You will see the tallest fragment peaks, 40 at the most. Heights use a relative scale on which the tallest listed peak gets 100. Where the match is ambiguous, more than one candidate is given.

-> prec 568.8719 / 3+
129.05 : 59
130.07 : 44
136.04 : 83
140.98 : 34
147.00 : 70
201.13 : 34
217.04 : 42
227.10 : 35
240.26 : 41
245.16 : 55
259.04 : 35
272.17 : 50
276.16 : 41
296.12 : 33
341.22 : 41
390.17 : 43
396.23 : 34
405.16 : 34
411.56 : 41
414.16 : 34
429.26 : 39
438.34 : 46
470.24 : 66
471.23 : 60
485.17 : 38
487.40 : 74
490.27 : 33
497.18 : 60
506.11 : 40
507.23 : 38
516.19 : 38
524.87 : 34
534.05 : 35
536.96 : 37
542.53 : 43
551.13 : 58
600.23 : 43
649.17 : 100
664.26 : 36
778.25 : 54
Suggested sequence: AS(ph)EDESDLEDEEEK
Est. probability: 0.60
Also possible: ASEDES(ph)DLEDEEEK - 0.35
The site of the modification is ambiguous.
Species: Mus musculus
Measured neutral mass: 1703.594 Da
Peak identities, assuming the first:
147.00,y1+
276.16,y2+
405.16,y3+
534.05,y4+
649.17,y5+
778.25,y6+
129.05,y1-H2O+
140.98,b2-H3PO4+

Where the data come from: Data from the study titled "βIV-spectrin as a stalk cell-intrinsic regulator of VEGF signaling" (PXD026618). The sample material stems from Mus musculus. Conditions of this sample: material: endothelial cells; extract: phosphopeptide enrichment, Fe-NTA. Source instrument: Orbitrap Fusion Lumos. Fragment tolerance: 0.5 m/z.